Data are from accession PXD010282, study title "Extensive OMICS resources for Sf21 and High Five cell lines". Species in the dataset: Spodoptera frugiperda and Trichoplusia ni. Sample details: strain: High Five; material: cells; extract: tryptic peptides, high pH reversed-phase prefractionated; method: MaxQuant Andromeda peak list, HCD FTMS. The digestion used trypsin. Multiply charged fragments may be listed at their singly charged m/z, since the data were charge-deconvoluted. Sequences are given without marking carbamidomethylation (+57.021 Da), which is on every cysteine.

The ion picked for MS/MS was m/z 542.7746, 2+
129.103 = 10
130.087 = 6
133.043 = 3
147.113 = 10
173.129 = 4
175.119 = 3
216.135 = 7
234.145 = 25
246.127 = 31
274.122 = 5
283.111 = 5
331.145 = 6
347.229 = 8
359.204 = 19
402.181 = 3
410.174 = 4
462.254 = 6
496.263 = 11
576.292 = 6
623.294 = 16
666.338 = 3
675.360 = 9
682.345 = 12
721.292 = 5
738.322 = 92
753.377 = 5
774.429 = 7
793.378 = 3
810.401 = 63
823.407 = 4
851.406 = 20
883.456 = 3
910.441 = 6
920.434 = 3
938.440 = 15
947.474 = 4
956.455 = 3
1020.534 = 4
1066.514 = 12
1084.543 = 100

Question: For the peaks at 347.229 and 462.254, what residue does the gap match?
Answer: The residue mass of aspartate (D) is 115.027, which matches the gap of 115.025.

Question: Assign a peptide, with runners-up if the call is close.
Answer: RFFGN[Deamidated]DISK
How sure: fairly high

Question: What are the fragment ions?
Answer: 129.103 [y1-18], 130.087 [y1-17], 147.113 [y1], 216.135 [y2-18], 234.145 [y2], 246.127 [b4-17(2+)], 347.229 [y3], 462.254 [y4], 623.294 [b5], 721.292 [b6-17], 738.322 [b6], 823.407 [a7], 851.406 [b7], 910.441 [a8], 920.434 [b8-18], 938.440 [b8], 1084.543 [p]

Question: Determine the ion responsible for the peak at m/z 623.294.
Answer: m/z 623.294: b5, the first 5 residues (RFFGN), charge 1+.